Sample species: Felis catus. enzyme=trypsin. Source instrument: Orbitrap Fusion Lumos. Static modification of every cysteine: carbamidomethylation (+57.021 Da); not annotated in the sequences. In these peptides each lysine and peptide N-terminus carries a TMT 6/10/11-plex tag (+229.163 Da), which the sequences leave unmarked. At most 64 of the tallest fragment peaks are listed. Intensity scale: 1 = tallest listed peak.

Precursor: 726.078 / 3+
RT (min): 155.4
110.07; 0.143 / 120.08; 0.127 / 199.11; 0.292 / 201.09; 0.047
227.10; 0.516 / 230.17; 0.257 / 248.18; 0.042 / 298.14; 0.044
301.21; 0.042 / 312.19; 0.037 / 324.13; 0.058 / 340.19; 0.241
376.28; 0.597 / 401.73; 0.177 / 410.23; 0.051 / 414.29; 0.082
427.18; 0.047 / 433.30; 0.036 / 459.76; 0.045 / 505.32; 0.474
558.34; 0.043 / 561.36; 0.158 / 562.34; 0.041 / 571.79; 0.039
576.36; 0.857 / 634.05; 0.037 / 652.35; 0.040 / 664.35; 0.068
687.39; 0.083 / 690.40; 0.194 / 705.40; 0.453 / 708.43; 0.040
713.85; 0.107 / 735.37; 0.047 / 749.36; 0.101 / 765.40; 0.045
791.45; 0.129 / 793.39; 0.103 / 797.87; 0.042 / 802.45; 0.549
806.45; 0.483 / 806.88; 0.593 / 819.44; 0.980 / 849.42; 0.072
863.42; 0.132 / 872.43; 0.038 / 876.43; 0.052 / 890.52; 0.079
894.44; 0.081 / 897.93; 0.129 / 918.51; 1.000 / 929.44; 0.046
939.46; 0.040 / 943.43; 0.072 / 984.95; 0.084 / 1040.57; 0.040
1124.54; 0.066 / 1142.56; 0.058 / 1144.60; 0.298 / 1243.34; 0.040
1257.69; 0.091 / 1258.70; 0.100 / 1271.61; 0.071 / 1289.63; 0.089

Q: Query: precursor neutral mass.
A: Neutral mass: 2175.212 Da; formula: (m/z − 1.00728) × 3.

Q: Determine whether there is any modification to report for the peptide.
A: No, nothing to report.

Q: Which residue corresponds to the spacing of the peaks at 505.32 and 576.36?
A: The gap amounts to 71.04; the matching residue is alanine (A) at residue mass 71.04.

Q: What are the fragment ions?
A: 376.28 y(1)+, 505.32 y(2)+, 576.36 y(3)+, 705.40 y(4)+, 806.45 y(5)+, 1258.70 y(9)+, 301.21 b(1)+, 414.29 b(2)+, 561.36 b(3)+, 690.40 b(4)+, 819.44 b(5)+, 918.51 b(6)+, 1144.60 b(8)+, 1257.69 b(9)+, 558.34 y(3)-H2O+, 687.39 y(4)-H2O+, 791.45 a(5)+, 890.52 a(6)+, 199.11 int(PE-CO), 201.09 int(EA), 227.10 int(PE), 340.19 int(PEL), 120.08 immonium F, 230.17 tag ion

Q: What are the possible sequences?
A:
1. ALFEEVPELLTEAEK | high

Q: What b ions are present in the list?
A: b1, b2, b3, b4, b5, b6, b8 and b9.